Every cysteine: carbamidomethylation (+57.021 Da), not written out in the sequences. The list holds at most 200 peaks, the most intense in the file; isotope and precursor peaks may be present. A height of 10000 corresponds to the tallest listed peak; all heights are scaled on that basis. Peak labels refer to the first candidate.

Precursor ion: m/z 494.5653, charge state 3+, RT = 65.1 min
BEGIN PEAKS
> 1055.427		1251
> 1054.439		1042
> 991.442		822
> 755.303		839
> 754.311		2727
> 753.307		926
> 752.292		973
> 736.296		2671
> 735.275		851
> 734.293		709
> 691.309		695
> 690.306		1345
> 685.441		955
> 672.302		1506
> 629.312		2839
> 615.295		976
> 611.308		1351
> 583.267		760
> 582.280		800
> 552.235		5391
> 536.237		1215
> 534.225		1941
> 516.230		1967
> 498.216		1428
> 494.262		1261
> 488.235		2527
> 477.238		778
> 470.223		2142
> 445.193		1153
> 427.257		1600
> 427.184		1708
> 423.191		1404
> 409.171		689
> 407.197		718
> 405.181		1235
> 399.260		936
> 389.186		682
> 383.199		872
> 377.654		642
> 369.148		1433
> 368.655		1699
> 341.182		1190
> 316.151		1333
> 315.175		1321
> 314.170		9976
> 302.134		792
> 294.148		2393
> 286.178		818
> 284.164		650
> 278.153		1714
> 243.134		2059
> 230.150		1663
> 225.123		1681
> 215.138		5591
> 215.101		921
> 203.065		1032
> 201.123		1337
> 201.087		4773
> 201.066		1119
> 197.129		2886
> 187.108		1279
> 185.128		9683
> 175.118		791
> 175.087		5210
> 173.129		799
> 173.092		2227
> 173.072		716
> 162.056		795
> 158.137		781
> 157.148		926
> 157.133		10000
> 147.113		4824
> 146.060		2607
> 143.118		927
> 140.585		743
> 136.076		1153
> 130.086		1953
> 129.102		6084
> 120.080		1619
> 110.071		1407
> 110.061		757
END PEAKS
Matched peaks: 147.113 = y1 +K, 294.148 = y2 +M[Oxidation], 423.191 = y3 +E, 552.235 = y4 +E, 754.311 = y5 +W[Oxidation], 377.654 = y5^2, 427.184 = y6^2 +V, 1055.427 = y8 +SD, 185.128 = b2 +LA, 314.170 = b3 +E, 427.257 = b4 +I, 629.312 = b6 +SD, 129.102 = y1-18, 130.086 = y1-17, 230.150 = y2-64, 405.181 = y3-18, 488.235 = y4-64, 534.225 = y4-18, 690.306 = y5-64, 736.296 = y5-18, 368.655 = y5-18^2, 369.148 = y5-17^2, 991.442 = y8-64, 611.308 = b6-18, 157.133 = a2, 286.178 = a3, 399.260 = a4, 173.092 = AE-28 internal, 173.129 = IS-28 internal, 187.108 = DV-28 internal, 201.087 = AE internal, 201.123 = IS internal, 203.065 = SD internal, 215.101 = DV internal, 215.138 = EI-28 internal, 225.123 = EI-18 internal, 243.134 = EI internal, 302.134 = SDV internal, 316.151 = ISD internal, 445.193 = EISD internal, 158.137 = a2 isotope, 315.175 = b3 isotope, 691.309 = y5-64 isotope
Rank 1: LAEISDVW[Oxidation]EEM[Oxidation]K
Probability: 90%
Mods: oxidation on W8 and oxidation on M11; Chemical formula: C64H100N14O24S; Intensity explained: 70%; Observed mass: 1480.674 Da; Residues whose order the peaks leave open: L1-A2, S5-D6

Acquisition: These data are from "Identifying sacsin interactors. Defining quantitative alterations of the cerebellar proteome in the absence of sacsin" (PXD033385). Species listed for the study: Homo sapiens and Mus musculus. Sample conditions: strain: C57BL/6; material: cerebellum; genotype: wild type; extract: whole tissue lysate (8 M urea); method: Orbitrap Exploris 480. The digest was prepared with trypsin. How were the ions fragmented? By HCD.